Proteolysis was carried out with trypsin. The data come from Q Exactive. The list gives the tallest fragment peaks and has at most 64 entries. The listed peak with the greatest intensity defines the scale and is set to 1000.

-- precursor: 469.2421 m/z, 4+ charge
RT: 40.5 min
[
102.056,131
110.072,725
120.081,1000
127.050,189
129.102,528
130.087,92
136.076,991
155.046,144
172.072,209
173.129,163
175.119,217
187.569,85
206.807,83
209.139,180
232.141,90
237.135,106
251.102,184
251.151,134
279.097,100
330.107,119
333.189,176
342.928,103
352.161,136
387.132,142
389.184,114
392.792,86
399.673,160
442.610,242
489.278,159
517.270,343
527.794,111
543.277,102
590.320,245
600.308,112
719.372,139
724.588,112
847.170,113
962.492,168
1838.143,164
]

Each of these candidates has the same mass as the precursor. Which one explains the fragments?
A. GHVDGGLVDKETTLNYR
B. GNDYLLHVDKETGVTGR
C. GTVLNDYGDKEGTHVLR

Candidate B, GNDYLLHVDKETGVTGR. For the b and y ions, the match counts are 1 for A, 8 for B and 3 for C.

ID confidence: secure
Fragment assignments: 175.119 y1, 232.141 y2, 333.189 y3, 489.278 y5, 590.320 y6, 719.372 y7, 962.492 y9, 172.072 b2, 155.046 b2-NH3, 352.161 HVD internal, 102.056 immonium E, 110.072 immonium H, 136.076 immonium Y